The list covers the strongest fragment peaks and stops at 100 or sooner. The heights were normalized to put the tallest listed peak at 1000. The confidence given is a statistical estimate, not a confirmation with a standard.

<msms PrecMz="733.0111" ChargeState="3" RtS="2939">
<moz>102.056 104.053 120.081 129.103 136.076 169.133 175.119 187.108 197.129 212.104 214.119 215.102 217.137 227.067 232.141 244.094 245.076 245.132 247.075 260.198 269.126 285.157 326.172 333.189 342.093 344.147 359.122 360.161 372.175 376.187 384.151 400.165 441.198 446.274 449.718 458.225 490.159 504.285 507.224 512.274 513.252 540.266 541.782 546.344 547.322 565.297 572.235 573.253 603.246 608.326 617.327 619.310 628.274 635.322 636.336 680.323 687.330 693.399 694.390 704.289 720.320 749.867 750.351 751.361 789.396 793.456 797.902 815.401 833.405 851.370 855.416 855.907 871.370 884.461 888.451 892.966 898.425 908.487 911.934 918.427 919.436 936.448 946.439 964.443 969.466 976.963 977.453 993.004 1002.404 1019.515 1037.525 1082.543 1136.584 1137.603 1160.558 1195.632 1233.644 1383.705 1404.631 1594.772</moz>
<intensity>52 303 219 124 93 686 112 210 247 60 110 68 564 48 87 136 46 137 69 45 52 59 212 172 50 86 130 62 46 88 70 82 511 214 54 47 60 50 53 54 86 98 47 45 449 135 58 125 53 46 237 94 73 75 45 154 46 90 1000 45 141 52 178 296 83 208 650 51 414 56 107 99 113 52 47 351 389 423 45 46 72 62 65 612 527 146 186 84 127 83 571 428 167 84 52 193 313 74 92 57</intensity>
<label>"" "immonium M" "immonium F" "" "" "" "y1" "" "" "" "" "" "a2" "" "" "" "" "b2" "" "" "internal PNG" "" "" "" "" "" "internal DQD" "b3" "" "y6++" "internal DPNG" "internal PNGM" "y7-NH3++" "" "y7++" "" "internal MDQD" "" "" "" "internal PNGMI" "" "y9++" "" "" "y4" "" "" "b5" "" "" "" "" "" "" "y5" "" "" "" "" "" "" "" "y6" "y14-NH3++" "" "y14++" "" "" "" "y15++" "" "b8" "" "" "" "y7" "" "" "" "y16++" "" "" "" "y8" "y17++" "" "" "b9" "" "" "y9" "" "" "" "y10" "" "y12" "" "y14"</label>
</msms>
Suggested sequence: IMDQDPNGMILAFADMMKR [90%]
Modified residues: none
Chemical formula: C93H153N25O28S4
Precursor mass error: -3.9 ppm
Bond coverage: 14 of 18
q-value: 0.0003
Taxon: Cellulophaga lytica
Neutral mass: 2196.011 Da

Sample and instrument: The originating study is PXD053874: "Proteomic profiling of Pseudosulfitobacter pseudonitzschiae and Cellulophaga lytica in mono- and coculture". Species in the dataset: Cellulophaga lytica and Pseudosulfitobacter pseudonitzschiae. Sample conditions: material: cells from agar colonies; medium: RMAR agar (1.2% agar). Digested with trypsin. Instrument: Orbitrap Exploris 480; fragmentation: HCD.